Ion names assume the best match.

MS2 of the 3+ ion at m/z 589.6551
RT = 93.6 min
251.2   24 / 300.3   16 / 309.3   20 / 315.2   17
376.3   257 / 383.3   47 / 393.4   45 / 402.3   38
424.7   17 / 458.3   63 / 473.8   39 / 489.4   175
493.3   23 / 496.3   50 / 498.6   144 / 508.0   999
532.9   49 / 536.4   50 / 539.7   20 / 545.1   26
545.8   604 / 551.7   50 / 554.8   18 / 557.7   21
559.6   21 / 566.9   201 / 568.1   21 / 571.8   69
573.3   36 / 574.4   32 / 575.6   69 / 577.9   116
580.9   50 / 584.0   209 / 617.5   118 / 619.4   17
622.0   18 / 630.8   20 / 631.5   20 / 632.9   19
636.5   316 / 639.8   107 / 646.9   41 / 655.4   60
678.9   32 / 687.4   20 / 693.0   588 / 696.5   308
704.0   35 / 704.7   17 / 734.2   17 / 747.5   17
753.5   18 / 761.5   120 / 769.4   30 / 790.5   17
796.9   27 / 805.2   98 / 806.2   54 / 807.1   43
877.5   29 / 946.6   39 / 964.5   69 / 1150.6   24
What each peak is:
ion	m/z
y1 +K[TMT6plex]	376.3
y2 +I	489.4
y3 +Q	617.5
y4++ +W	402.3
b5	790.5
b6 +S	877.5
b7 +S	964.5
b8 +W	1150.6
b10++ +QI	696.5
b7-H2O	946.6
b7-H2O++	473.8
b8-H2O++	566.9
b9++ or y9++	639.8
p-H2O+++	584.0
Matches:
- [TMT6plex]-YPEGNSSWQIK[TMT6plex] | 99%
Modifications: a TMT 6/10/11-plex tag on the N-terminus and a TMT 6/10/11-plex tag on K11
Elemental formula: C75[13C]8H125N17[15N]2O23
Error: +1.7 ppm
Share of listed intensity explained: 27%
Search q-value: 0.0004
Protein's organism: Homo sapiens
Residues the ladder does not order: Y1-N5

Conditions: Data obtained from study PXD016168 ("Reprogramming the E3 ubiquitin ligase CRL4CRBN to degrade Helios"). Sample organism: Homo sapiens. Sample conditions: run type: fraction series; strain: Jurkat; material: cells; health: T-cell acute lymphoblastic leukemia cell line; time: 4 hours; tmt channels: vehicle (DMSO) x3, ALV1 1 µM, ALV2 1 µM; fraction: 17. The proteins had been digested by trypsin. MS instrument: Orbitrap Fusion Lumos | fragmentation: CID. Fragment m/z values are accurate only to about 0.5.